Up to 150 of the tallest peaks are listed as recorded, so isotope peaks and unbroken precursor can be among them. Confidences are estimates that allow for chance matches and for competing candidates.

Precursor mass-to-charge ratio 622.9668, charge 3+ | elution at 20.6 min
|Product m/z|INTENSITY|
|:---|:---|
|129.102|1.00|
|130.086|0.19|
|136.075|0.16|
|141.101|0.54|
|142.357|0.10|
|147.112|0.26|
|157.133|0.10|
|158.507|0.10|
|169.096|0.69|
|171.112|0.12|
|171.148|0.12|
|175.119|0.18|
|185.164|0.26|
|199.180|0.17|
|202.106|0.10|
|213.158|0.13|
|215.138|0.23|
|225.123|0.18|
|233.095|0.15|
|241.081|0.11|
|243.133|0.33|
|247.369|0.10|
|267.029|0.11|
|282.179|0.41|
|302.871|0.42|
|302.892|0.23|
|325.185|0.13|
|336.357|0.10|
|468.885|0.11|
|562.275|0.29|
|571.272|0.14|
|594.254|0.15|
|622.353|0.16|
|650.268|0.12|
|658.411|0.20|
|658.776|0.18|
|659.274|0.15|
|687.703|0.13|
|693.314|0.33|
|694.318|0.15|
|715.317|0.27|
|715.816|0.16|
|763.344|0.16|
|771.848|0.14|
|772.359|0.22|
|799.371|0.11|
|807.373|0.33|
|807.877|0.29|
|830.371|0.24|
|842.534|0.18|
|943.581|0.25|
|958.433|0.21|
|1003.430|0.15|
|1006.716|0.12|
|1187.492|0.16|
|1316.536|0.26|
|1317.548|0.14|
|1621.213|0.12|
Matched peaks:
a2: 129.102
y1: 175.119
int PAL: 282.179
b4: 325.185
y4: 562.275
y9 2+: 594.254
y10-NH3 2+: 650.268
y10 2+: 658.776
y10 2+ 13C: 659.274
y5: 693.314
y5 13C: 694.318
y11 2+: 715.317
y11 2+ 13C: 715.816
y12-NH3 2+: 763.344
y12 2+: 771.848
y13 2+: 807.373
y13 2+ 13C: 807.877
y6: 830.371
y7: 958.433
y9: 1187.492
y10: 1316.536
y10 13C: 1317.548
Leading candidate: GVPALIENDQHMNC[+57.0215]IR (prob. 0.99)
Modifications: carbamidomethylation on C14
Error: -4.9 ppm
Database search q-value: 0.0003
From protein: Glycogen debranching enzyme (Agl, F8VPN4)
Position in protein: 270-285
Order not fixed by the main ion series: G1-P3, N8-D9, N13-I15

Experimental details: This sample is of Mus musculus origin. Experimental condition: genotype: wild type; treatment: anti-DBT antibody pull-down. Proteins were proteolysed with trypsin. For these measurements the instrument was Q Exactive and fragmentation was done by HCD.